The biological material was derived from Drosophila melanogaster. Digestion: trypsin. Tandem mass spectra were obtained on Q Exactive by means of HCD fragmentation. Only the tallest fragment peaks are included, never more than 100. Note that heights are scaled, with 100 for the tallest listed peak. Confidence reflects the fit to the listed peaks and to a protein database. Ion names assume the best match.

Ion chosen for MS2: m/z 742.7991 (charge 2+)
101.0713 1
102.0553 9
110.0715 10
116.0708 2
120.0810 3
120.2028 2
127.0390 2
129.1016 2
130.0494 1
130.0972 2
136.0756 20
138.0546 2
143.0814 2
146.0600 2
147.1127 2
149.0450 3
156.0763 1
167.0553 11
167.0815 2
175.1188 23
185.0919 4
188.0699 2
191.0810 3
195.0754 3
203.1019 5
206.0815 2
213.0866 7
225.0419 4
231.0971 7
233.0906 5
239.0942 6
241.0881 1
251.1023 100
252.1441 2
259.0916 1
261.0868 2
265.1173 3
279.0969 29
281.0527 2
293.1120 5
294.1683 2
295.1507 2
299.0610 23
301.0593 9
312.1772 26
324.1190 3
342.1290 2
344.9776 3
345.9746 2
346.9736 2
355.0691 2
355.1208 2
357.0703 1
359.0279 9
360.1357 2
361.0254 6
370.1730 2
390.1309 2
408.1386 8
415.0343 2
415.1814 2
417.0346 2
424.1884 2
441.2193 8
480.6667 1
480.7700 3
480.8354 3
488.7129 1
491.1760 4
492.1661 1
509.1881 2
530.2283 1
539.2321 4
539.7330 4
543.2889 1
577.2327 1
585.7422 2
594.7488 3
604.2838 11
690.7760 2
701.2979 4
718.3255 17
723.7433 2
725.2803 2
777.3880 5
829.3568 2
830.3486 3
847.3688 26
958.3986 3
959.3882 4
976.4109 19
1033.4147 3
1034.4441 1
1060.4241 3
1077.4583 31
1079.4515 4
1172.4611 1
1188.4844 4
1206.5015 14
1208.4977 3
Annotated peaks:
175.1188,y1 +R
312.1772,y2 +H
441.2193,y3 +E
604.2838,y4 +Y
718.3255,y5 +N
847.3688,y6 +E
424.1884,y6²⁺
976.4109,y7 +E
488.7129,y7²⁺
1077.4583,y8 +T
539.2321,y8²⁺
1206.5015,y9 +E
279.0969,b2 +DY
408.1386,b3 +E
509.1881,b4 +T
294.1683,y2-H2O
295.1507,y2-NH3
701.2979,y5-NH3
829.3568,y6-H2O
830.3486,y6-NH3
415.1814,y6-H2O²⁺
958.3986,y7-H2O
959.3882,y7-NH3
1060.4241,y8-NH3
530.2283,y8-H2O²⁺
1188.4844,y9-H2O
594.7488,y9-H2O²⁺
261.0868,b2-H2O
390.1309,b3-H2O
491.1760,b4-H2O
251.1023,a2
203.1019,internal-ET-CO
213.0866,internal-ET-H2O
231.0971,internal-ET
259.0916,internal-EE
265.1173,internal-YE-CO
293.1120,internal-YE
102.0553,Imm-E
110.0715,Imm-H
136.0756,Imm-Y
539.7330,y8²⁺ 13C
Best match: DYETEENYEHR (prob. 99%)
Calculated mass: 1483.5852 Da
Mass error: -1.0 ppm
Backbone bonds with an ion: 9 of 10
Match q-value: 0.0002
Source protein: Serine/threonine-protein kinase PITSLRE (Pitslre, Q9VPC0)
Protein's organism: Drosophila melanogaster
Measured neutral mass: 1483.584 Da
Order not fixed by the main ion series: D1-Y2